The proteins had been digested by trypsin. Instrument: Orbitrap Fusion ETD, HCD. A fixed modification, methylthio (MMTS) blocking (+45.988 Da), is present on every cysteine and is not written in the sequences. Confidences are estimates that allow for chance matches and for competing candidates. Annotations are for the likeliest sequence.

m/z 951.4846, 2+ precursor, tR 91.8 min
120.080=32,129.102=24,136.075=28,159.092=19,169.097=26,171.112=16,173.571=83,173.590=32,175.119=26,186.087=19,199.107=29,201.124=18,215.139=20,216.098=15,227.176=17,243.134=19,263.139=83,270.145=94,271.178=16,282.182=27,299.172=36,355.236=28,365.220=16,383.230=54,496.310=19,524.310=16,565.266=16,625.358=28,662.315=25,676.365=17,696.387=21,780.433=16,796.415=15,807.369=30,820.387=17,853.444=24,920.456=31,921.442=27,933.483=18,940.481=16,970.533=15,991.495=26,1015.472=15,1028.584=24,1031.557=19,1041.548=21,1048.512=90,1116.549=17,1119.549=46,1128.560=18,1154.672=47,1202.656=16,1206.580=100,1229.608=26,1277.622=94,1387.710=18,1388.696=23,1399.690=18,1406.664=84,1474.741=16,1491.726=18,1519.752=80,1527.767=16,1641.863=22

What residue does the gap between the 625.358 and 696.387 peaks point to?
That is a gap of 71.029, so it matches alanine (A) (residue mass 71.037).

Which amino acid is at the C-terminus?
Arginine, written R.

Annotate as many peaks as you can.
y1 +R 175.119 | y5 565.266 | y7 +QN 807.369 | y8 +I 920.456 | y9 +A 991.495 | y10 +G 1048.512 | y11 +A 1119.549 | y12 +S 1206.580 | y13 +A 1277.622 | y14 +E 1406.664 | y15 +L 1519.752 | b2 +TP 199.107 | b3 +A 270.145 | b4 +I 383.230 | b5 +L 496.310 | b6 +E 625.358 | b7 +A 696.387 | b4-H2O 365.220 | a2 171.112 | a4 355.236 | internal PA 169.097 | internal LE-CO 215.139 | internal SAG 216.098 | internal IL 227.176 | internal LE 243.134 | internal PAI 282.182 | internal PAILE 524.310

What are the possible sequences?
TPAILEASAGAIQNLCAGR 99%